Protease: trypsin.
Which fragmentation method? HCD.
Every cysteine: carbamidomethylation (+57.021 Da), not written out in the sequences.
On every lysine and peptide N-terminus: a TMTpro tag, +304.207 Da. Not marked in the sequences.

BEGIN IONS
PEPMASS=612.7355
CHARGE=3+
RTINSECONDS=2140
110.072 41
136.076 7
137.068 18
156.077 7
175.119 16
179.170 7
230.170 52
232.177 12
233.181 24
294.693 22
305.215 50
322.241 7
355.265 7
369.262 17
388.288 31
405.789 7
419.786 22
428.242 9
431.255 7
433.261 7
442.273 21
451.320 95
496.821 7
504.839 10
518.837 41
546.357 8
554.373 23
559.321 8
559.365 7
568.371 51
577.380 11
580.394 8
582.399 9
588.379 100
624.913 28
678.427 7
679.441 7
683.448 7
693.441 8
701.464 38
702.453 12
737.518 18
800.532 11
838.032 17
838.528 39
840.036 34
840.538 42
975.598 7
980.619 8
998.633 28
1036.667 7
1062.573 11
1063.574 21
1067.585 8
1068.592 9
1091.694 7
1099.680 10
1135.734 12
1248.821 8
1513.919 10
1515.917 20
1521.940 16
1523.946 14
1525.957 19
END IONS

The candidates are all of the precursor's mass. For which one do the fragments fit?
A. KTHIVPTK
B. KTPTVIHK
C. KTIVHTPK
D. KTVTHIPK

KTPTVIHK, choice B. How many b and y ions match? 7 for A, 17 for B, 7 for C and 8 for D.

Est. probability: 99%
Ions assigned:
110.072: imm H
294.693: y2++
305.215: intact tag
369.262: b1++
419.786: b2++
451.320: y1
518.837: b4++
559.365: b5-H2O++
568.371: b5++
588.379: y2
624.913: b6++
693.441: b7++
701.464: y3
737.518: b1
800.532: y4
980.619: y6-H2O
998.633: y6
1036.667: b4
1099.680: y7
1135.734: b5
1248.821: b6